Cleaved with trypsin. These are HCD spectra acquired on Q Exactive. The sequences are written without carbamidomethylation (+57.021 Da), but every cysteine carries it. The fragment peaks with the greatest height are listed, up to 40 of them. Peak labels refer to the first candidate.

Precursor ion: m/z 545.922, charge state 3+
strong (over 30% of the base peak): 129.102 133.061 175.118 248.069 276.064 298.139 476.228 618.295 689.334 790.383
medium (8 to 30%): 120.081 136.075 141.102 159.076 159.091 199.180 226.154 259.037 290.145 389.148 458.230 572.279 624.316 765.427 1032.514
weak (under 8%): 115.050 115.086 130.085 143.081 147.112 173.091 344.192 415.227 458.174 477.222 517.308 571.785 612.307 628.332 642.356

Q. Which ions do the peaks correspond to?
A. 175.118 -> y1 +R | 290.145 -> y2 +D | 476.228 -> y3 +W | 618.295 -> y5 +AA | 689.334 -> y6 +A | 790.383 -> y7 +T | 1032.514 -> y8 +K(gg) | 276.064 -> b2 +DC | 389.148 -> b3 +L | 571.785 -> y9-H2O 2+ | 572.279 -> y9-NH3 2+ | 458.174 -> b4-H2O | 248.069 -> a2 | 115.086 -> int. AA-CO | 143.081 -> int. AA | 173.091 -> int. TA | 344.192 -> int. K(gg)T | 415.227 -> int. K(gg)TA | 159.091 -> W immonium

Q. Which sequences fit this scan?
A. DCLSQK(gg)TAAAWDR (0.99)

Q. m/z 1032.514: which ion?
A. Assignment for m/z 1032.514: y8, i.e. the last 8 residues (KTAAAWDR), charge 1+.

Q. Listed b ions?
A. b2 and b3.